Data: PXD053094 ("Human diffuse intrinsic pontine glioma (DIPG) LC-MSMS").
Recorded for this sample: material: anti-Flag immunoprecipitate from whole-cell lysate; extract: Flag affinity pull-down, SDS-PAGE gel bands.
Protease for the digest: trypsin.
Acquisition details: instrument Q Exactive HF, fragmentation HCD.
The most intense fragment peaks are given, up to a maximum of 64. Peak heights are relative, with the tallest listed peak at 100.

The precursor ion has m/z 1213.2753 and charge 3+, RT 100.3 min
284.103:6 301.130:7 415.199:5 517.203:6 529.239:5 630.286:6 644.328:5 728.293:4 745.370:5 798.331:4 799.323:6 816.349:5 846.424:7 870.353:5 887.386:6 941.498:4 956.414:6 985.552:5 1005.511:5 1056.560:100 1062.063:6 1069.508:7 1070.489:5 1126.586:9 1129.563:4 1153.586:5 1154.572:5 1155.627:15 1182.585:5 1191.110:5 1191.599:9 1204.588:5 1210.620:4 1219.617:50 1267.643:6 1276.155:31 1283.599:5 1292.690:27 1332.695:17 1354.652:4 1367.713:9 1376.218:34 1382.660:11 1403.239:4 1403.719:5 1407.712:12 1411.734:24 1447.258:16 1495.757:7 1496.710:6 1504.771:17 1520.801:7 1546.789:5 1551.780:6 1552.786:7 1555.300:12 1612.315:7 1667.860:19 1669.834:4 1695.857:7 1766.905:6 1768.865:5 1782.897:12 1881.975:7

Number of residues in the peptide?
32 amino acid residues.

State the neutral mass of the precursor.
3636.804 Da; that is (m/z − 1.00728) times 3.

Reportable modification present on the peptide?
Modifications to report: none.

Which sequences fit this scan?
LDWNTDAASLIGEELQVDFLDHVPLTTHNFAR (confidence 0.99)

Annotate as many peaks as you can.
301.130 -> internal-WN | 415.199 -> b3 | 517.203 -> internal-DWNT | 529.239 -> b4 | 630.286 -> b5 | 644.328 -> y5 | 728.293 -> b6-NH3 | 745.370 -> y6 | 798.331 -> b7-H2O | 799.323 -> b7-NH3 | 816.349 -> b7 | 846.424 -> y7 | 870.353 -> b8-NH3 | 887.386 -> b8 | 941.498 -> y16++ | 956.414 -> b9-H2O | 1005.511 -> y17++ | 1056.560 -> y9 | 1062.063 -> y18++ | 1069.508 -> b10-H2O | 1070.489 -> b10-NH3 | 1126.586 -> y19++ | 1155.627 -> y10 | 1182.585 -> b11-H2O | 1191.110 -> y20++ | 1210.620 -> y21-H2O++ | 1219.617 -> y21++ | 1267.643 -> y22-NH3++ | 1276.155 -> y22++ | 1292.690 -> y11 | 1332.695 -> y23++ | 1367.713 -> y24-NH3++ | 1376.218 -> y24++ | 1403.239 -> y25-NH3++ | 1407.712 -> y12 | 1411.734 -> y25++ | 1447.258 -> y26++ | 1495.757 -> y27-H2O++ | 1504.771 -> y27++ | 1520.801 -> y13 | 1546.789 -> y28-NH3++ | 1555.300 -> y28++ | 1612.315 -> y29++ | 1667.860 -> y14 | 1782.897 -> y15 | 1881.975 -> y16

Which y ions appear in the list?
y5, y6, y7, y9, y10, y11, y12, y13, y14, y15, y16, y17, y18, y19, y20, y21, y22, y23, y24, y25, y26, y27, y28 and y29.

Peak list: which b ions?
b3, b4, b5, b7 and b8.